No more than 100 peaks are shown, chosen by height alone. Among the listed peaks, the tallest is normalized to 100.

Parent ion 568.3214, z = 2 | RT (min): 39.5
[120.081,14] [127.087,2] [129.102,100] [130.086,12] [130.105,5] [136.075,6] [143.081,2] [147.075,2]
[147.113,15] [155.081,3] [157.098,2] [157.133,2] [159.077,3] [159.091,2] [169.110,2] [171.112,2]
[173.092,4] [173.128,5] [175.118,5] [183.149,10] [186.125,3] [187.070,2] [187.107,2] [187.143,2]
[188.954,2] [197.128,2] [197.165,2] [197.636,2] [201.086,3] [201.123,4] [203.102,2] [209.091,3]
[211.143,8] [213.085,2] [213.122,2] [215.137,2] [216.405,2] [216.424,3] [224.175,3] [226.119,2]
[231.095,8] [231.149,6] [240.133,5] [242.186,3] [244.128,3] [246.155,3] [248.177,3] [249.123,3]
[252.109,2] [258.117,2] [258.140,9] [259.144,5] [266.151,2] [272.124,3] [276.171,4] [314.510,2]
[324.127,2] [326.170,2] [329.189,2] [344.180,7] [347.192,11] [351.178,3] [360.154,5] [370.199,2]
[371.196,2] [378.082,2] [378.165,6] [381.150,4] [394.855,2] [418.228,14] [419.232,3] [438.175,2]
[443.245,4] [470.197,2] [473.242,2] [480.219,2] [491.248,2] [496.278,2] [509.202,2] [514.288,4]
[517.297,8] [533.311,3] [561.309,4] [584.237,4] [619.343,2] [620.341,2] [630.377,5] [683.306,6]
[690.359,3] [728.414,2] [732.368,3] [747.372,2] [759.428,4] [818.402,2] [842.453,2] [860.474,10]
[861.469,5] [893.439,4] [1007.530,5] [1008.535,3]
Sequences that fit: {"KFTEIVAAEK": "high, 99%"}
PTMs: none
Bonds covered: 9 of 9
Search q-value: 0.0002
Neutral mass: 1134.628 Da
Order taken from the database: none
Ion assignments:
m/z 120.081: F immonium
m/z 129.102: y1-H2O
m/z 130.086: y1-NH3
m/z 130.105: y1-H2O isotope
m/z 147.113: y1
m/z 248.177: a2
m/z 258.140: y2-H2O
m/z 272.124: internal AAE
m/z 276.171: b2
m/z 326.170: internal TEI-H2O
m/z 344.180: internal TEI
m/z 347.192: y3
m/z 360.154: internal FTE-H2O
m/z 378.165: internal FTE
m/z 418.228: y4
m/z 419.232: y4 isotope
m/z 443.245: internal TEIV
m/z 491.248: internal FTEI
m/z 517.297: y5
m/z 619.343: b5
m/z 630.377: y6
m/z 759.428: y7
m/z 842.453: y8-H2O
m/z 860.474: b8
m/z 1007.530: y9
m/z 1008.535: y9 isotope

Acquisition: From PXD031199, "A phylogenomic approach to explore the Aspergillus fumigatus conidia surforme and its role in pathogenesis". The sample: material: conidial surface peptides (trypsin shaving); medium: potato dextrose agar. The enzyme used for digestion was trypsin. For these measurements the instrument was Q Exactive HF.